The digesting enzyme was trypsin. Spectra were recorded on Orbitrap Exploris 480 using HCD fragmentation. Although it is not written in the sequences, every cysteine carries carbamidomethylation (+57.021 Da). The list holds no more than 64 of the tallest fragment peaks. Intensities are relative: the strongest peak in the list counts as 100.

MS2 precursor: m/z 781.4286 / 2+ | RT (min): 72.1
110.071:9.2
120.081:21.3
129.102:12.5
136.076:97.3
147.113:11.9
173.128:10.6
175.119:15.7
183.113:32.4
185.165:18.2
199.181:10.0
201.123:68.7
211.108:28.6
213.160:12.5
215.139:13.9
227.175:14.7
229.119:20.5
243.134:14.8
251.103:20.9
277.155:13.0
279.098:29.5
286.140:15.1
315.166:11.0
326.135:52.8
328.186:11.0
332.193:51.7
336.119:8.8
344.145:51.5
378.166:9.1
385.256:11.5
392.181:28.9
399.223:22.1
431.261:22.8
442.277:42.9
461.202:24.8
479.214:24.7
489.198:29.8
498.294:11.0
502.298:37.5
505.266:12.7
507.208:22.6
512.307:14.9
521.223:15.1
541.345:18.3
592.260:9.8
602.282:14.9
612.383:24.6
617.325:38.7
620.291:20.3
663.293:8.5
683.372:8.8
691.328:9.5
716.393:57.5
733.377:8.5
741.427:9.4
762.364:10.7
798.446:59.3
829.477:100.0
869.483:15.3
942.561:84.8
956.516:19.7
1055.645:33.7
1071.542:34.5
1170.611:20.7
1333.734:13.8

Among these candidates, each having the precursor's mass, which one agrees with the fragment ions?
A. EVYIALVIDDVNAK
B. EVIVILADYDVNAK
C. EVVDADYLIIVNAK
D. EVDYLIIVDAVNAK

EVDYLIIVDAVNAK, labeled D.

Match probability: 99%
What each peak is: 829.477: y8; 136.076: imm(Y); 942.561: y9; 201.123: a2; 716.393: y7; 326.135: b3-H2O; 332.193: y3; 344.145: b3; 617.325: y6; 502.298: y5; 1055.645: y10; 489.198: b4-H2O; 279.098: int(DY); 392.181: int(DYL); 211.108: b2-H2O; 479.214: a4; 431.261: y4; 507.208: b4; 399.223: int(IVDA); 251.103: int(DY-CO); 229.119: b2; 620.291: b5; 185.165: int(IV-CO); 286.140: int(VDA); 602.282: b5-H2O; 227.175: int(LI); 1333.734: y12; 277.155: int(YL); 505.266: int(DYLI); 213.160: int(IV); 129.102: y1-H2O; 147.113: y1; 315.166: y3-NH3; 328.186: int(IVD); 199.181: int(LI-CO); 378.166: int(VDY); 733.377: b6
Another precursor seems to contribute: VTDEFVAPTVIVDSAGEAVGPLR, 3+, precursor 781.41. Ions: 175.119: y1; 385.256: y3; 442.277: y4; 541.345: y5; 592.260: b5; 612.383: y6; 691.328: b6; 741.427: y7; 762.364: b7; 798.446: y8; 869.483: y9; 956.516: y10; 1071.542: y11; 1170.611: y12